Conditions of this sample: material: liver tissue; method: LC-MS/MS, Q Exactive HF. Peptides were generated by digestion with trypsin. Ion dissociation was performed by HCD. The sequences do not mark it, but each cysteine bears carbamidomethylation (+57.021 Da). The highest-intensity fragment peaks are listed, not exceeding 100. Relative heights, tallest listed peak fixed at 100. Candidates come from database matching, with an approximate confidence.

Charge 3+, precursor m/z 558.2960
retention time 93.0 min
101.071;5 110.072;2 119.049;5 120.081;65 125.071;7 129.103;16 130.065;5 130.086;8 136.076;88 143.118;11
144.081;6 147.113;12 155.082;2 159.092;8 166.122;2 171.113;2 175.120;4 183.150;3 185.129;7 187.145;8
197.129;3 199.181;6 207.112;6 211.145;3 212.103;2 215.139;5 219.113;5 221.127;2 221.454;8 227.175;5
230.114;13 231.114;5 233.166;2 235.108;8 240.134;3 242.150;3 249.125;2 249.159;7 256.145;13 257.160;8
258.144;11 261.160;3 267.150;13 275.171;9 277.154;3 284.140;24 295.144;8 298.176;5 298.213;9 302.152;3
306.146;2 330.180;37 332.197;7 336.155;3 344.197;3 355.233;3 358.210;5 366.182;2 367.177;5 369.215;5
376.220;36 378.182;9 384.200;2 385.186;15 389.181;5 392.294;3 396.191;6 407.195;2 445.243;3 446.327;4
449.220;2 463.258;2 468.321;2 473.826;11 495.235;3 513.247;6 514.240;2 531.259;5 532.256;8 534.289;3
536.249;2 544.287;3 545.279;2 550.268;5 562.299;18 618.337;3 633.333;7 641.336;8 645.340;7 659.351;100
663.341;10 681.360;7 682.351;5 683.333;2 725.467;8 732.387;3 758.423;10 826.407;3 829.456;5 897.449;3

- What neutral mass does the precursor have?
  Neutral mass = 3 × (m/z − 1.00728) = 1671.866 Da.

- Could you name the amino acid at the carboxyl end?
  Lysine (K)

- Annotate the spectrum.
  m/z 659.35: y5
m/z 136.08: imm(Y)
m/z 120.08: imm(F)
m/z 330.18: y5^2
m/z 376.22: y3
m/z 284.14: internal PW
m/z 562.30: y4
m/z 129.10: y1-18
m/z 385.19: internal PWT
m/z 267.15: a2
m/z 230.11: internal TQ
m/z 256.15: internal PW-28
m/z 147.11: y1
m/z 143.12: internal AV-28
m/z 258.14: y2-17
m/z 758.42: y6
m/z 378.18: b3-18
m/z 275.17: y2
m/z 295.14: b2
m/z 159.09: imm(W)
m/z 641.34: y5-18
m/z 130.09: y1-17
m/z 235.11: internal AY
m/z 257.16: y2-18
m/z 187.15: internal TL-28
m/z 681.36: b6
m/z 513.25: internal PWTQ
m/z 207.11: internal AY-28
m/z 396.19: b3
m/z 101.07: imm(Q)
m/z 358.21: y3-18
m/z 231.11: internal FT-18
m/z 215.14: internal TL
m/z 829.46: y7
m/z 367.18: internal PWT-18
m/z 897.45: b8-18
m/z 197.13: internal VP
m/z 336.16: internal TAY
m/z 826.41: b7-18
m/z 544.29: y4-18
m/z 249.13: internal FT
m/z 306.15: internal AYA
m/z 407.20: internal TAYA
m/z 212.10: internal TQ-18
m/z 221.13: internal FT-28
m/z 171.11: internal AV
m/z 463.26: internal FTLT

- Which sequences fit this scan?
  FFTLTAYAVPWTQK [0.99]

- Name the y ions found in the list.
  y1, y2, y3, y4, y5, y6 and y7.

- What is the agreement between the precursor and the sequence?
  m/z (calc) = 558.2960; error = +0.1 ppm.

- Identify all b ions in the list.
  b2, b3 and b6.